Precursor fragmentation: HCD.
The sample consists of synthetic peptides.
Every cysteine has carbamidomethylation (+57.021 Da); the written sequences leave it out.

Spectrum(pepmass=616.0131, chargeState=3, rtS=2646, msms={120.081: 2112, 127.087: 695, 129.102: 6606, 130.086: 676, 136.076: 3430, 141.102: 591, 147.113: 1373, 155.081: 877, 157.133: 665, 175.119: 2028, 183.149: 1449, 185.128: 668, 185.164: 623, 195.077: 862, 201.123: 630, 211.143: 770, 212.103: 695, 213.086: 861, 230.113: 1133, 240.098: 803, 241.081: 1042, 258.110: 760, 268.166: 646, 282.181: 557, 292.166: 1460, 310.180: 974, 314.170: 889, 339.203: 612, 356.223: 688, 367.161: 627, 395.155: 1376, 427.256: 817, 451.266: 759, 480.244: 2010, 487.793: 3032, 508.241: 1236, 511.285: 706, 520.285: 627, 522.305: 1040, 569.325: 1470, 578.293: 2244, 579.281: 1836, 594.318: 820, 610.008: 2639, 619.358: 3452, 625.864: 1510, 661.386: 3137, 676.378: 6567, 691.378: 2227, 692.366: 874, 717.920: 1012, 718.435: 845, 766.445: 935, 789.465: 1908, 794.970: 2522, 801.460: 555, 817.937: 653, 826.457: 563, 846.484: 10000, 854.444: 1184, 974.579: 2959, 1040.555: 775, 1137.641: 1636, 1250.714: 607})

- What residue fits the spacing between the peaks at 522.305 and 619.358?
  The observed gap, 97.053, agrees with the residue mass of proline (P), 97.053.

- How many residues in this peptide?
  17 residues in total.

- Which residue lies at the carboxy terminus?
  The residue is arginine (R).

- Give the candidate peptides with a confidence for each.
  * QEGPLALYKGLGPAYLR, probability 0.99

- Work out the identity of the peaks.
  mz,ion
127.087,internal GP-CO
136.076,Y immonium
155.081,internal GP
157.133,internal LA-CO
175.119,y1
183.149,internal PL-CO
185.128,internal LA
211.143,internal PL
230.113,a2
240.098,b2-H2O
241.081,b2-NH3
258.110,b2
268.166,internal GPL
282.181,internal PLA
292.166,internal YK
310.180,y5^2+
339.203,internal GPLA
395.155,b4-NH3
451.266,y3
487.793,y9^2+
508.241,b5-NH3
520.285,b10-H2O^2+
522.305,y4
569.325,y10^2+
578.293,b6-H2O
579.281,b6-NH3
610.008,precursor-H2O^3+
619.358,y5
625.864,y11^2+
661.386,y12^2+
676.378,y6
691.378,b7-H2O
692.366,b7-NH3
717.920,y13^2+
766.445,y14^2+
789.465,y7
794.970,y15^2+
846.484,y8
854.444,b8-H2O
974.579,y9
1137.641,y10
1250.714,y11